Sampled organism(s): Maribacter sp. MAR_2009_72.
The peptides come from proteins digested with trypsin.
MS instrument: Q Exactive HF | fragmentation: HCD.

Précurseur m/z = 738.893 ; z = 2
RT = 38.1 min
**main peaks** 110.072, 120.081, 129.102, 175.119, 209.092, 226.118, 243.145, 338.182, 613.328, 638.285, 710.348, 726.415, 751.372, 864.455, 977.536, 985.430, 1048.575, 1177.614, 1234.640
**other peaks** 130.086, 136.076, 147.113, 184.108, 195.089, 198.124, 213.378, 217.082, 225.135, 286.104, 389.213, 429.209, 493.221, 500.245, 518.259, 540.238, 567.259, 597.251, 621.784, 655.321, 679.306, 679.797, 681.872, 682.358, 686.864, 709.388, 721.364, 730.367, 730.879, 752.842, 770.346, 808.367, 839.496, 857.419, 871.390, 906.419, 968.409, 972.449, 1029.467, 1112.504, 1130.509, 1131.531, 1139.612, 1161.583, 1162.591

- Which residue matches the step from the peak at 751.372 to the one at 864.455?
  Between the peaks lies a gap of 113.083, matching leucine or isoleucine (L/I), for which the residue mass is 113.084.

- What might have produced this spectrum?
  NKGEALLIANDYR
Reliability: confident
Alternatives: none

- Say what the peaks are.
  175.12 y1 | 338.18 y2 | 567.26 y4 | 638.29 y5 | 751.37 y6 | 864.46 y7 | 977.54 y8 | 1048.58 y9 | 1177.61 y10 | 1234.64 y11 | 681.87 y12(2+) | 243.15 b2 | 429.21 b4 | 500.25 b5 | 613.33 b6 | 726.42 b7 | 839.50 b8 | 1139.61 b11 | 225.14 b2-18 | 226.12 b2-17 | 709.39 b7-17 | 136.08 imm Y

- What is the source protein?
  Sortilin N-terminal domain-containing protein (SAMN05192545_0989, A0ABY0U926, Maribacter dokdonensis), residues 616 to 628 (shared; other genes: 1).

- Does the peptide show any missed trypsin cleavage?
  The missed-cleavage count is 1, with no cut after K2.

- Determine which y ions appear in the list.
  y1, y2, y4, y5, y6, y7, y8, y9, y10, y11 and y12.

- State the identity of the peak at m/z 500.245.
  m/z 500.245 corresponds to b5, i.e. the first 5 residues (NKGEA), charge 1+.